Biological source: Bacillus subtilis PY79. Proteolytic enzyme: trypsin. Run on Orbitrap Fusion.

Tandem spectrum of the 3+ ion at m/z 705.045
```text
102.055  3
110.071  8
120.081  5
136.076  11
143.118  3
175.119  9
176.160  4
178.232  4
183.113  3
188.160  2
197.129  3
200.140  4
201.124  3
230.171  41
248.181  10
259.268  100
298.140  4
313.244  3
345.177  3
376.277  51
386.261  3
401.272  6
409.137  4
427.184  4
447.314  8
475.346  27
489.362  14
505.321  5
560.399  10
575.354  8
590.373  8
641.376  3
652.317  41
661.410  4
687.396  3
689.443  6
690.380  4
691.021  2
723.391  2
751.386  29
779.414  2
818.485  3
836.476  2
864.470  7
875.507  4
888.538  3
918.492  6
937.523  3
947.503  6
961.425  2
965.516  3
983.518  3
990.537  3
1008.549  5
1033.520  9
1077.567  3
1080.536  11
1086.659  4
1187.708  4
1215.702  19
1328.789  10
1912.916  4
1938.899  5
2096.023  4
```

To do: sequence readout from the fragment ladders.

The precursor at m/z 705.045, charge 3+, has a neutral mass of 2112.113 Da.

y series (read from the C-terminus; start 19.018, water plus a proton):
y1 376.277: +357.259 = K(+229.16)
y2 489.362: +113.085 = L/I
y3 560.399: +71.037 = A
y4 689.443: +129.044 = E
y5 818.485: +129.042 = E
y6 875.507: +57.022 = G
y7 990.537: +115.030 = D
y8 1077.567: +87.030 = S
Step from the final y ion to the whole peptide (MH+): 1035.55 = a gap that this step does not resolve

The b series is read from the N-terminus and starts from a proton (1.007):
b(n) 652.317: +651.310 = a gap that this step does not resolve
b(n) 751.386: +99.069 = V
b(n) 864.470: +113.084 = L/I
b(n) 965.516: +101.046 = T

Across the two ladders, b 965.516 to the complement of y 1077.567: 71.04 = A

These steps get as far as (651.310 Da)VLTASDGEEALK(+229.16), leaving the gaps open. Any L could be I.

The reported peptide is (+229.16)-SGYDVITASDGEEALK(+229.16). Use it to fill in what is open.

651.310 = (+229.16)-SGYD (calculated 651.307)
Peptide mass: 2112.099 Da (calculated).

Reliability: very likely
Peak assignments:
376.277 y1
489.362 y2
560.399 y3
689.443 y4
818.485 y5
875.507 y6
990.537 y7
1077.567 y8
652.317 b4
751.386 b5
864.470 b6
965.516 b7
947.503 b7-18
723.391 a5
836.476 a6
937.523 a7
102.055 imm(E)
136.076 imm(Y)
230.171 whole tag